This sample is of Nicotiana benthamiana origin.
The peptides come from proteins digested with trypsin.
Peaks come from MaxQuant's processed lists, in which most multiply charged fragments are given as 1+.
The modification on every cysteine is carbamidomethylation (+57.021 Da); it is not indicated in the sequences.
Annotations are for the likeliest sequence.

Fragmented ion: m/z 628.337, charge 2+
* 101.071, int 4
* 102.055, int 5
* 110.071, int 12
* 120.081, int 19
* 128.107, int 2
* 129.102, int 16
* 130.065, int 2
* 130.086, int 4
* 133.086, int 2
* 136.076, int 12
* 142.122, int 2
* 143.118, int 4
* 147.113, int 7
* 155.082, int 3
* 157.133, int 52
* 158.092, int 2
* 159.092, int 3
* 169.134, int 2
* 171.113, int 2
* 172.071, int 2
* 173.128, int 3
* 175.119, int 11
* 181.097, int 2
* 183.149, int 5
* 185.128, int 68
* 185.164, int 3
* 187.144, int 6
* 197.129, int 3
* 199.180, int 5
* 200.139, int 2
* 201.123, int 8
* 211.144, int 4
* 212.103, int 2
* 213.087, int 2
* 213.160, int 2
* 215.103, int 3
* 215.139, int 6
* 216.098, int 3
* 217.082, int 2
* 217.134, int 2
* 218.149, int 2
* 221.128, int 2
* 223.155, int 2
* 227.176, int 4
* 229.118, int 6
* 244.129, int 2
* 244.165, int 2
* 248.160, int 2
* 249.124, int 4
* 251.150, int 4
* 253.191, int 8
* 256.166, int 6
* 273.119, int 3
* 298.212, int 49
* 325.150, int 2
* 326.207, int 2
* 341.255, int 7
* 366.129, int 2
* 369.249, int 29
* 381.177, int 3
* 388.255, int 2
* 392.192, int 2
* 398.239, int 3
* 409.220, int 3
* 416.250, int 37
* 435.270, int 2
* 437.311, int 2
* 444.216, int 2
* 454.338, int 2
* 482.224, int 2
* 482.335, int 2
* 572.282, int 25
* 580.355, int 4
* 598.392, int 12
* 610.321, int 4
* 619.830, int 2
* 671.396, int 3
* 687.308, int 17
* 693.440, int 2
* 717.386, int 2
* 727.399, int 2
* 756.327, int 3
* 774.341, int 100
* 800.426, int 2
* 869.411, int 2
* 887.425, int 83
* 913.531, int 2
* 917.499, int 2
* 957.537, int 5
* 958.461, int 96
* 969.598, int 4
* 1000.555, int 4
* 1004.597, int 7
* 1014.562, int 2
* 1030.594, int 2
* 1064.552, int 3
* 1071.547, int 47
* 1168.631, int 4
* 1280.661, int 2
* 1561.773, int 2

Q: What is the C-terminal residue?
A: Arginine, symbol R.

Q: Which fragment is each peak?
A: {"120.081": "Imm-F", "136.076": "Imm-Y", "157.133": "a(2)", "158.092": "y(1)-NH3", "173.128": "int. IS-CO", "175.119": "y(1)", "185.128": "b(2)", "199.180": "int. LL-CO", "201.123": "int. IS", "227.176": "int. LL", "298.212": "b(3)", "341.255": "a(4)", "366.129": "int. SDY", "369.249": "b(4)", "392.192": "y(3)-NH3", "409.220": "y(3)", "444.216": "y(7)^2", "454.338": "a(5)", "482.335": "b(5)", "572.282": "y(4)", "619.830": "precursor-NH3^2", "687.308": "y(5)", "756.327": "y(6)-H2O", "774.341": "y(6)", "869.411": "y(7)-H2O", "887.425": "y(7)", "958.461": "y(8)", "1071.547": "y(9)"}

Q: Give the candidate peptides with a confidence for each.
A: ALLAISDYFSR, probability 0.99

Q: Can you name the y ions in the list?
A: y1, y3, y4, y5, y6, y7, y8 and y9.

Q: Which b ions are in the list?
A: b2, b3, b4 and b5.

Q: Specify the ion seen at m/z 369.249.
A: Identity of m/z 369.249: b(4) - the first 4 residues (ALLA), charge 1+.